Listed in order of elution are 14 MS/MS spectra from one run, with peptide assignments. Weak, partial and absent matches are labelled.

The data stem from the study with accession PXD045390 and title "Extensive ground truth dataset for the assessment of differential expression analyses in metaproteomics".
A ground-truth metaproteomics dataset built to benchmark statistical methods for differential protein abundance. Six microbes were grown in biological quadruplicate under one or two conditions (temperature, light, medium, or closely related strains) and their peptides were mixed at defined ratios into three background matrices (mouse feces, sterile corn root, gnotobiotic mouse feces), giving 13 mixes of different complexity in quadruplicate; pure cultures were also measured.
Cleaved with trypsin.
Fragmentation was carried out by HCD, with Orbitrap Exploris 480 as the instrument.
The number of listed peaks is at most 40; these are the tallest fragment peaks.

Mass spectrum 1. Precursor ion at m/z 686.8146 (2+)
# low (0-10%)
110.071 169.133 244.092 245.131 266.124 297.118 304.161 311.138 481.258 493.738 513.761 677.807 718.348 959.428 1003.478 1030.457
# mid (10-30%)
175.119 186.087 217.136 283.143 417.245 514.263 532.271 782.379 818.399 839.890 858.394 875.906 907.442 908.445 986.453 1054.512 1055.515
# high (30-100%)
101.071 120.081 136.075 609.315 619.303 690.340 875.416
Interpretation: QDVAGYEAYAER with an M+1 precursor
Certainty: 15%
Lower-ranked matches: LGADGQPDDSEIR (prob. 10%)
Annotation (top candidate): a1 (101.071); immonium Y (136.075); y1 (175.119); b2 (244.092); y2 (304.161); prec-NH3++ (677.807)

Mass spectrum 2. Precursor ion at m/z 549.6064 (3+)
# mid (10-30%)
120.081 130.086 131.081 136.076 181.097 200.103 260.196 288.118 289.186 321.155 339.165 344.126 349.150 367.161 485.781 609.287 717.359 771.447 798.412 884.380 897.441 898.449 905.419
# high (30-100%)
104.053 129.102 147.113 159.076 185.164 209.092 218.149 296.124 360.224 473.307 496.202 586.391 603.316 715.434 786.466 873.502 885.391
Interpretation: EGNKAVAAGMNPMDLK with an M+1 precursor
Certainty: 90%
Mods: none; Calculated monoisotopic mass: 1644.7964 Da; Matched intensity: 27%; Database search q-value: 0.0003; Residues the ladder does not order: E1-A8, P12-D14
Annotation: immonium M (104.053); y1-H2O (129.102); y1-NH3 (130.086); y1 (147.113); a2 (159.076); int(AAG) (200.103); y2 (260.196); int(PMD) (344.126); y5 (603.316); y6 (717.359); b9 (798.412); y8 (905.419)

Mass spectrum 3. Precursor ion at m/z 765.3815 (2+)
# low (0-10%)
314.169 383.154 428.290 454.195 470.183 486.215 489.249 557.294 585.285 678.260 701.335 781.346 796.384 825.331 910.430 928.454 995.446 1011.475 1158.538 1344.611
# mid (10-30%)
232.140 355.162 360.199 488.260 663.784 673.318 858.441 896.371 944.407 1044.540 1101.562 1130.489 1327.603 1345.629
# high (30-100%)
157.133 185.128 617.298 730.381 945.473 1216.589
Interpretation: ALEN(+0.98)GVSQIEQGAGR
Certainty: 99%
Mods: deamidation on N4; Calculated monoisotopic mass: 1528.7481 Da; Matched intensity: 75%; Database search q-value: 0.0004; Residues the ladder does not order: A1-L2, G12-A13, G14-R15
Annotation: a2 (157.133); b2 (185.128); y2 (232.140); b3 (314.169); y4 (360.199); b5 (486.215); y5 (488.260); a6 (557.294); b6 (585.285); y6 (617.298); y13++ (673.318); y7 (730.381); y8 (858.441); y9-NH3 (928.454); y9 (945.473); y10 (1044.540); y11 (1101.562); y12 (1216.589); y13 (1345.629)

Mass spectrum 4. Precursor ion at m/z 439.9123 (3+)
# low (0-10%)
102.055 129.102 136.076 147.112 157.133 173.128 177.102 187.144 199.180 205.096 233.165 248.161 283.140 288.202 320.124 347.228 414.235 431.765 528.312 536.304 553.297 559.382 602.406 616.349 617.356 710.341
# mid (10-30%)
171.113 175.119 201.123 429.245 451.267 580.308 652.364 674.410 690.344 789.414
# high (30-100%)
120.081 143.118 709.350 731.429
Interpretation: KGDLFEVVPGQK with an M+1 precursor
Certainty: 90%
Mods: none; Calculated monoisotopic mass: 1315.7136 Da; Matched intensity: 33%; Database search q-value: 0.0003; Residues the ladder does not order: K1-L4, F5-E6, P9-Q11
Annotation: immonium E (102.055); immonium F (120.081); y1-H2O (129.102); y1 (147.112); b3-H2O (283.140); b4 (414.235); y4 (429.245); y5 (528.312); b6 (690.344); b7 (789.414)

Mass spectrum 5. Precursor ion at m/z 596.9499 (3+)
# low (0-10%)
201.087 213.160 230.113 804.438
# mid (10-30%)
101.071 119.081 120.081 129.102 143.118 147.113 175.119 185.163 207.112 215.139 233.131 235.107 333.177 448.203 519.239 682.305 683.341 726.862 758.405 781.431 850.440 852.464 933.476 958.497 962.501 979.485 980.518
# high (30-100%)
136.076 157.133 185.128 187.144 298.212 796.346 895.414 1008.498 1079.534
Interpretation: N(+0.98)GYSAENAQANELLHR with an M+1 precursor
Certainty: 85%
Mods: deamidation on N1; Calculated monoisotopic mass: 1786.8234 Da; Matched intensity: 24%; Residues the ladder does not order: N1-Y3, A5-A8, N11-H15
Annotation: immonium Q (101.071); immonium Y (136.076); y1 (175.119); y12++ (683.341); y13++ (726.862); y6 (781.431); y7 (852.464); y8-H2O (962.501); y8 (980.518)

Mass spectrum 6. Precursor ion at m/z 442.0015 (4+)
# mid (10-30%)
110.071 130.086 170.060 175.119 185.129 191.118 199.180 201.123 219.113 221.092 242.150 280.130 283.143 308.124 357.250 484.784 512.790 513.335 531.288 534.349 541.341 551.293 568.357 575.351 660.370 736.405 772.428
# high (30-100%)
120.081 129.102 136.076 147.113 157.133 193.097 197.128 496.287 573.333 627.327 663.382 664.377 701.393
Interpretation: LREPMILGHEIAGTVK with an M+1 precursor
Certainty: 80%
Annotation: immonium H (110.071); y1-H2O (129.102); y1-NH3 (130.086); y1 (147.113); b3-H2O++ (191.118); b4 (496.287); y10++ (512.790); b5 (627.327)

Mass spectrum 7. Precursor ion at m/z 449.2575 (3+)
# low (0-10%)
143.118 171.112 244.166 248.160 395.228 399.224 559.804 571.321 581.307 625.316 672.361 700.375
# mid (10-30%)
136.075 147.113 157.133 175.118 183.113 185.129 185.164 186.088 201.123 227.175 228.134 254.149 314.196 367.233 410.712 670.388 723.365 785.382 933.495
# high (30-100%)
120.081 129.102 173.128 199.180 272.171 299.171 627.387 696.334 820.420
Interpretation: LNALLPGDFEKK with an M+1 precursor
Certainty: 95%
Lower-ranked matches: LNALIPGDFEKK with an M+1 precursor (prob. 5%)
Mods: none; Calculated monoisotopic mass: 1343.7449 Da; Matched intensity: 30%; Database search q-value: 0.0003; Residues the ladder does not order: L1-N2, G7-K11
Annotation (top candidate): immonium F (120.081); y1-H2O (129.102); y1 (147.113); b2 (228.134); b3 (299.171); b4-NH3 (395.228); y7++ (410.712); y6 (723.365); y7 (820.420); y8 (933.495)

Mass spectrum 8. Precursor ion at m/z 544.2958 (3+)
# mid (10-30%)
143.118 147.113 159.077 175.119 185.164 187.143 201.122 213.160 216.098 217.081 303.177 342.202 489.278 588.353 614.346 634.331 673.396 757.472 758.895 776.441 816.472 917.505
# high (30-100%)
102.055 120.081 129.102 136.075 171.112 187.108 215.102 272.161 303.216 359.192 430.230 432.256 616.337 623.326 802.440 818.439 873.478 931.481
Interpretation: IGTITNVDDLVADKR with an M+1 precursor
Certainty: 98%
Mods: none; Calculated monoisotopic mass: 1628.8733 Da; Matched intensity: 25%; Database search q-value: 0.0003; Residues the ladder does not order: T5-V7, D9-L10, A12-D13
Annotation: a2 (143.118); b2 (171.112); y1 (175.119); b3 (272.161); y2 (303.216); int(TITN) (430.230); y4 (489.278); y5 (588.353); y11++ (623.326); y14++ (758.895); y7 (816.472); y8 (931.481)

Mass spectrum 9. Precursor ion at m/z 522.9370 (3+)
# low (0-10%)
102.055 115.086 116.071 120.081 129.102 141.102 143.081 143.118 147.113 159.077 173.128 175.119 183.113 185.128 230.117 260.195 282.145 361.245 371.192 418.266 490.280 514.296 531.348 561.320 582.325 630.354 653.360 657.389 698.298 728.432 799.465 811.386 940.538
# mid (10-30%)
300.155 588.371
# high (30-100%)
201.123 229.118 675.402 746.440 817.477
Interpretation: KFPNQENFAAMIR with an M+1 precursor
Certainty: 55%
Lower-ranked matches: TGTGSVTVTGSAGETLK with an M+1 precursor (prob. 10%)
Annotation (top candidate): immonium E (102.055); immonium F (120.081); y1 (175.119); y4 (490.280); y5 (561.320)

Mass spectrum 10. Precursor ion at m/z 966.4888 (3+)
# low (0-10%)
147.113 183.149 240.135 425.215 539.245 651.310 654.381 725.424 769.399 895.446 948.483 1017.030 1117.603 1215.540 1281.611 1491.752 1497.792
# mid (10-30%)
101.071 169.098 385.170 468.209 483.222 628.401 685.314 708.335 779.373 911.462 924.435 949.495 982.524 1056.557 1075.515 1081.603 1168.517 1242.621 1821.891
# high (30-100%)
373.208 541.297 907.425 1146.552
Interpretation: LRPLM(+15.99)GAGADQTQ(+0.98)VTVGEPTDDPIGTLK
Certainty: 25%
Lower-ranked matches: LRPLM(+15.99)GAGADQ(+0.98)TQVTVGEPTDDPIGTLK (prob. 20%); LRPLM(+15.99)GAGADQTQVTVGEPTDDPIGTLK with an M+1 precursor (prob. 15%)
Annotation (top candidate): immonium Q (101.071); y1 (147.113); y6 (628.401); y7-H2O (725.424); y10 (1056.557); y12 (1242.621)

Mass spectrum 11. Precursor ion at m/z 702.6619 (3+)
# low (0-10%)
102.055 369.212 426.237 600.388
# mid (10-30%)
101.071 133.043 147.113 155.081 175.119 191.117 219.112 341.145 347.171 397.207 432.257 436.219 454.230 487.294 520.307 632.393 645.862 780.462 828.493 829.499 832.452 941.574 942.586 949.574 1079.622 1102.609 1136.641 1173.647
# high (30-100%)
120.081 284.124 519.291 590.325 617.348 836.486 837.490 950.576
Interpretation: AFQYDAVC(+57.02)NGFEIASGSIR with an M+1 precursor
Certainty: 50%
Lower-ranked matches: AFQYDAVC(+57.02)N(+0.98)GFEIASGSIR (prob. 40%)
Annotation (top candidate): immonium Q (101.071); immonium E (102.055); immonium F (120.081); immonium C(cam) (133.043); y1 (175.119); a2 (191.117); b2 (219.112); b3 (347.171); y4 (432.257); y5 (519.291); y6 (590.325); y8 (832.452)

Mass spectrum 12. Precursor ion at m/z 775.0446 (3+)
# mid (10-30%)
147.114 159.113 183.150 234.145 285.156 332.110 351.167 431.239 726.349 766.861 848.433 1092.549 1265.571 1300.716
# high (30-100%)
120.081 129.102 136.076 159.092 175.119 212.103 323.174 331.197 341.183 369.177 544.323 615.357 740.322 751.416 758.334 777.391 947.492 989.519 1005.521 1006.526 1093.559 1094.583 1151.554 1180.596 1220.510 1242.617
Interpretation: IAWVNYAGLDDDPNYALQQR with an M+1 precursor
Certainty: 90%
Mods: none; Calculated monoisotopic mass: 2321.1077 Da; Matched intensity: 21%; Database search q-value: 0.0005; Residues the ladder does not order: I1-D12, P13-Y15
Annotation: immonium Y (136.076); immonium W (159.092); y1 (175.119); y3 (431.239); y4 (544.323); y5 (615.357); y8 (989.519)

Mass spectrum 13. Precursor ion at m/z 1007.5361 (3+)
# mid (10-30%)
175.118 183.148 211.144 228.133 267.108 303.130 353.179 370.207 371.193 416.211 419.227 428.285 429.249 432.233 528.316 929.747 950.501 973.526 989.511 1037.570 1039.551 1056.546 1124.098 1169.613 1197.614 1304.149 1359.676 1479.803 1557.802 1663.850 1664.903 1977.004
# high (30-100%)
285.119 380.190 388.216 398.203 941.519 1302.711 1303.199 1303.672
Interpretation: GGSTLPIFAVTPAHIETGTIDPIALDWAR with an M+1 precursor
Certainty: 90%
Mods: none; Calculated monoisotopic mass: 3018.5815 Da; Matched intensity: 58%; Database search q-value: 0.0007; Residues the ladder does not order: G1-T4, P6-I7, A9-I15, E16-T19, P22-D26, W27-A28
Annotation: y1 (175.118); int(LP-CO) (183.148); int(LP) (211.144); b4-H2O (285.119); b4 (303.130); int(HIE) (380.190); a5 (388.216); b5-H2O (398.203); b5 (416.211); int(FAVT) (419.227); int(PIFA) (429.249); y3 (432.233); int(PIFAV) (528.316); y8 (941.519); b20-H2O++ (973.526); y9 (1056.546); y21++ (1124.098); y10 (1169.613); y22++ (1197.614); y24++ (1302.711); y14 (1557.802)

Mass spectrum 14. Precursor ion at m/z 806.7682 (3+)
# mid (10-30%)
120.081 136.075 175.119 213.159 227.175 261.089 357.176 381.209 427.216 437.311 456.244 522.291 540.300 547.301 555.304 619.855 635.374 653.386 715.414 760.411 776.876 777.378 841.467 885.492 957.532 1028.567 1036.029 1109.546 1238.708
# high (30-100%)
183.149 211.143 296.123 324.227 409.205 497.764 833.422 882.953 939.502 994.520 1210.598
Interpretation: ESPLLLVLDQVTDPHNVGAIMR with an M+1 precursor
Certainty: 99%
Mods: none; Calculated monoisotopic mass: 2416.2784 Da; Matched intensity: 77%; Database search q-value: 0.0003; Residues the ladder does not order: E1-L4, D9-V11, P14-H15, N16-V17, G18-M21
Annotation: y1 (175.119); int(PL-CO) (183.149); int(PL) (211.143); int(LV) (213.159); int(LL) (227.175); b3-H2O (296.123); int(PLL) (324.227); int(LDQ) (357.176); b4-H2O (409.205); b4 (427.216); int(PLLL) (437.311); int(VLDQ) (456.244); y9++ (497.764); b5-H2O (522.291); b5 (540.300); y5 (547.301); b6-H2O (635.374); b6 (653.386); y7 (760.411); y14++ (776.876); y14++ isotope (777.378); y15++ (833.422); y16++ (882.953); y17++ (939.502); y9 (994.520); y10 (1109.546); y11 (1210.598)